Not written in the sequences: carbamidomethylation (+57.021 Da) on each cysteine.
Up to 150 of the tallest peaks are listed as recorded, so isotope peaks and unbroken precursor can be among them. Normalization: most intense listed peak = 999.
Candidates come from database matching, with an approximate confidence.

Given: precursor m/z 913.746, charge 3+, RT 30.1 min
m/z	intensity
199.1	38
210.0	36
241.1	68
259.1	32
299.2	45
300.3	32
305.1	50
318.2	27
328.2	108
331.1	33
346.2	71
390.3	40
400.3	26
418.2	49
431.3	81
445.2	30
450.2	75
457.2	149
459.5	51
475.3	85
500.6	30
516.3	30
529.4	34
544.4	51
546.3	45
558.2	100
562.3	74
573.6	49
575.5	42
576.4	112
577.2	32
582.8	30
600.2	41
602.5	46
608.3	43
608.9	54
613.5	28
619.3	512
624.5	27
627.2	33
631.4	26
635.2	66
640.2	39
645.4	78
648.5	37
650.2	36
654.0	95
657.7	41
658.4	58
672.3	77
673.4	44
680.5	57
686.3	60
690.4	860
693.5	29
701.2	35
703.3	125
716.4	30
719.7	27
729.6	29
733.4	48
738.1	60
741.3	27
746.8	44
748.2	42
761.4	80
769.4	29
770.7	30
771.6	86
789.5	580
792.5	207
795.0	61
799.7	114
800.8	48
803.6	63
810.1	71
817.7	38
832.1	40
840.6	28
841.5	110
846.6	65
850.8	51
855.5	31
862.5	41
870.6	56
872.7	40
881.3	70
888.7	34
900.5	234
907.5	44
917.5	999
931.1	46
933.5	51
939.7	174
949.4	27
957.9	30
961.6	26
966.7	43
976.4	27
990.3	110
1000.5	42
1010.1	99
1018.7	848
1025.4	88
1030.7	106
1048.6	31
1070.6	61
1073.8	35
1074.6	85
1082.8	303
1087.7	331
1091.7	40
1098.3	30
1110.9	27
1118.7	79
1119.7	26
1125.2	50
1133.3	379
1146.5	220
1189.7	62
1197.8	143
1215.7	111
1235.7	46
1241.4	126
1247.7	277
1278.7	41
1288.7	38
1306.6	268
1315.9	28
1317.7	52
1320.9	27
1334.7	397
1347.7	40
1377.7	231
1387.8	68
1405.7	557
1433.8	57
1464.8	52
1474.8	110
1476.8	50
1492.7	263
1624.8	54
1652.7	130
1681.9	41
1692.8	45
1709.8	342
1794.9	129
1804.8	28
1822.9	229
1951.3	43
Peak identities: 431.3 (y4), 562.3 (y5 +M), 619.3 (y6 +G), 690.4 (y7 +A), 789.5 (y8 +V), 917.5 (y9 +Q), 1030.7 (y10 +I), 1087.7 (y11 +G), 1247.7 (y12 +C), 624.5 (y12++), 1334.7 (y13 +S), 1433.8 (y14 +V), 939.7 (y17++ +RQC), 990.3 (y18++ +T), 1018.7 (y19++ +G), 1082.8 (y20++ +Q), 1133.3 (y21++ +T), 1197.8 (y22++ +E), 1241.4 (y23++ +S), 259.1 (b2 +[+42.0106]-SE), 346.2 (b3 +S), 475.3 (b4 +E), 576.4 (b5 +T), 761.4 (b7 +QG), 862.5 (b8 +T), 1146.5 (b10 +RQ), 1306.6 (b11 +C), 654.0 (b11++), 1405.7 (b12 +V), 703.3 (b12++), 1492.7 (b13 +S), 1652.7 (b14 +C), 1709.8 (b15 +G), 855.5 (b15++), 1822.9 (b16 +I), 1025.4 (b18++ +QV), 900.5 (y9-NH3), 1070.6 (y11-NH3), 328.2 (b3-H2O), 457.2 (b4-H2O), 558.2 (b5-H2O), 1000.5 (b9-H2O), 1474.8 (b13-H2O), 1804.8 (b16-H2O), 318.2 (a3), 577.2 (b5 13C)
Best candidate: [+42.0106]-SESETQGTRQCVSCGIQVAGMNAAR (0.99)
Calculated monoisotopic mass: 2738.2170 Da | Intensity explained: 65% | Observed mass: 2738.216 Da

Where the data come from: Protease for the digest: trypsin. Instrument: Orbitrap Fusion Lumos. MS2 resolution: low (0.5 m/z tolerance).